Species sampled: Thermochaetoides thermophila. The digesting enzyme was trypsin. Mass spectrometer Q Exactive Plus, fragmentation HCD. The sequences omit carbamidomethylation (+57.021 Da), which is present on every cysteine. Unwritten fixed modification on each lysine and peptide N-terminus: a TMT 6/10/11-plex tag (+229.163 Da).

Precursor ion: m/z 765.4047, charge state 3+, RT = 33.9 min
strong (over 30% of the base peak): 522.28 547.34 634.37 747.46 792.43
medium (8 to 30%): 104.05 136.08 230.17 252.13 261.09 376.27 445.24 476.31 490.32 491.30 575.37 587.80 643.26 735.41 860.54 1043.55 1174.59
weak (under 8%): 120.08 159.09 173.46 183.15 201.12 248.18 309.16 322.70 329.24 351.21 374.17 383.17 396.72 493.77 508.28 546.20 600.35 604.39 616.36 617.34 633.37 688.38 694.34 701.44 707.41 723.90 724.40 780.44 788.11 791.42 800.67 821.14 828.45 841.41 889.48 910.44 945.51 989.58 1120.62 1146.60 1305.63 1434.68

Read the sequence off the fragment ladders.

Since the precursor at m/z 765.4047 has charge 3+, its neutral mass is 2293.192 Da.

Reading the y ions from the C-terminus, with water plus a proton (19.018) as the start:
y1 376.27: +357.25 = K(+229.16)
y2 490.32: +114.05 = N
y3 547.34: +57.02 = G
y4 634.37: +87.03 = S
y5 747.46: +113.09 = L/I
y6 860.54: +113.08 = L/I
y7 989.58: +129.04 = E
y8 1120.62: +131.04 = M
The gap from the last y ion to the whole peptide (MH+) is 1173.58, which corresponds to residues left unassigned

The b ladder begins at 1.007 (a proton) and is read from the N-terminus:
b1 329.24: +328.23 = V with the terminal +229.16
b2 476.31: +147.07 = F
b3 575.37: +99.06 = V
b4 735.41: +160.04 = C(+57.02)
b5 792.43: +57.02 = G
b6 889.48: +97.05 = P
b8 1043.55: +154.07 = perhaps G + P (order unknown)
b9 1174.59: +131.04 = M
b10 1305.63: +131.04 = M
b11 1434.68: +129.05 = E

From these steps alone: VFVCGP{154.07}MMELLSGNK. Read L as L or I.

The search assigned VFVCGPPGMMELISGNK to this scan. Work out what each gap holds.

PG accounts for the 154.07 gap (calc. 154.074).
Calculated mass 2293.204 Da; observed 2293.192 Da.

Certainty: 0.99
Annotation:
* 634.37 = y4+
* 792.43 = b5+
* 547.34 = y3+
* 747.46 = y5+
* 1043.55 = b8+
* 735.41 = b4+
* 1174.59 = b9+
* 230.17 = whole tag
* 376.27 = y1+
* 575.37 = b3+
* 490.32 = y2+
* 860.54 = y6+
* 252.13 = internal GPP
* 261.09 = internal ME
* 104.05 = imm M
* 643.26 = internal PPGMME
* 476.31 = b2+
* 989.58 = y7+
* 889.48 = b6+
* 1434.68 = b11+
* 309.16 = internal GPPG
* 1120.62 = y8+
* 120.08 = imm F
* 546.20 = internal PGMME
* 329.24 = b1+
* 617.34 = y4-NH3+
* 1146.60 = a9+
* 707.41 = a4+
* 1305.63 = b10+
* 374.17 = internal MEL
* 616.36 = y4-H2O+
* 201.12 = internal IS
* 383.17 = internal PPGM